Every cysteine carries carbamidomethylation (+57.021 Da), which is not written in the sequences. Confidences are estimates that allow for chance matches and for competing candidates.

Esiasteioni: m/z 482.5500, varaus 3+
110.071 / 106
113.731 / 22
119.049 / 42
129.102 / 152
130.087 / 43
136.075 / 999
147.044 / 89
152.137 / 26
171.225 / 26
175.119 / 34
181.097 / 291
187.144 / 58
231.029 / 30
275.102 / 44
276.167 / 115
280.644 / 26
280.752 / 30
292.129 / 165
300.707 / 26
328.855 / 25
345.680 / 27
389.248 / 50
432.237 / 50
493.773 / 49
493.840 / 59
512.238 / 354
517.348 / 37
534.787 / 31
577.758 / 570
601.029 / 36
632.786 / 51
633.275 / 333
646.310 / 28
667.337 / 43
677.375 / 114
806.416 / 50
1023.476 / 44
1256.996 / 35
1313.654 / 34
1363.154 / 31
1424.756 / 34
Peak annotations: 175.119 y1; 276.167 y2; 389.248 y3; 517.348 y4; 677.375 y5; 806.416 y6; 1023.476 y8; 512.238 y8²⁺; 577.758 y9²⁺; 292.129 b2; 632.786 y10-H2O²⁺; 633.275 y10-NH3²⁺; 275.102 b2-NH3; 136.075 Y immonium
Possible sequences:
#1 YQMGCECKITR | secure
Modifications: only the fixed ones
Molecular formula: C58H96N18O19S3
Monoisotopic mass: 1444.6261 Da
Mass error: +1.4 ppm
Intensity explained: 67%
Bond coverage: 8 of 10
Protein: Metalloproteinase inhibitor 2 (TIMP2, P16035)
Location: 148-158
Precursor neutral mass: 1444.628 Da
Residues whose order the peaks leave open: Y1-Q2, G4-C5

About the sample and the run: This one is from Homo sapiens. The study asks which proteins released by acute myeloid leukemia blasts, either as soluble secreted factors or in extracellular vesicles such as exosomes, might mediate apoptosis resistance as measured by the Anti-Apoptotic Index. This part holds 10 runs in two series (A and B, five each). Experimental condition: clinical group: acute myeloid leukemia; method: Q Exactive LC-MS/MS. The protein sample was treated with trypsin for digestion. The spectra were recorded with HCD fragmentation.